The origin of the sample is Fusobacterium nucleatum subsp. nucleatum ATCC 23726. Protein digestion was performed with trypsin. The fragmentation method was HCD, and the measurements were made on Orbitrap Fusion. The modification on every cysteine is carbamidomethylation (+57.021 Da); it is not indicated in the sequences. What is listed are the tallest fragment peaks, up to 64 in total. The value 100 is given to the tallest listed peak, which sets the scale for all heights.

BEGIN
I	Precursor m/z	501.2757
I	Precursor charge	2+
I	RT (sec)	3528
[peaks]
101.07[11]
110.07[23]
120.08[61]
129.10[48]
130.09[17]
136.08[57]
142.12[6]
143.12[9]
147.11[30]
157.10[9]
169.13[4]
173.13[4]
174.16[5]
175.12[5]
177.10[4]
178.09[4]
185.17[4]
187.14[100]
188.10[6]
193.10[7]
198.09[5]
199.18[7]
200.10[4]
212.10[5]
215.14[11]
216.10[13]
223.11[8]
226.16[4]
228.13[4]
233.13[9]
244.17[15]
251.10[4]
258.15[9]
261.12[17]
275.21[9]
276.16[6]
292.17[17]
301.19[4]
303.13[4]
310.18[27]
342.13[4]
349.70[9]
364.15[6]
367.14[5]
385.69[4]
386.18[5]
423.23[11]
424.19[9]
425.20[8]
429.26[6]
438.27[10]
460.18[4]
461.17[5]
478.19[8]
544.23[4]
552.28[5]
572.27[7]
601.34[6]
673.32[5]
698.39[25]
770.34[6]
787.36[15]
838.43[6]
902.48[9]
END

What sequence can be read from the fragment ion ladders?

The 2+ precursor at m/z 501.2757 corresponds to a neutral mass of 1000.537 Da.

Starting from water plus a proton (19.018), the y series reads from the C-terminus:
y1 147.11: +128.09 = K
y2 275.21: +128.10 = K
y3 438.27: +163.06 = Y
y4 601.34: +163.07 = Y
y5 698.39: +97.05 = P
y7 902.48: +204.09 = a gap that fits F + G (order open)
The whole peptide (MH+) lies 99.06 above the last y ion, matching V

Sequence with mass gaps: V[204.09]PYYKK.

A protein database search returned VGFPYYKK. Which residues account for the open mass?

204.09: GF, 204.090 by calculation
Calculated mass 1000.538 Da; observed 1000.537 Da.

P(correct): 99%
Annotated peaks: immonium F (120.08) | immonium Y (136.08) | a2 (129.10) | y1 (147.11) | y5 (698.39) | y1-17 (130.09) | y3 (438.27) | b2 (157.10) | internal-PYY (424.19) | y7 (902.48) | y2 (275.21) | y5^2 (349.70) | y4 (601.34) | internal-PYYK (552.28)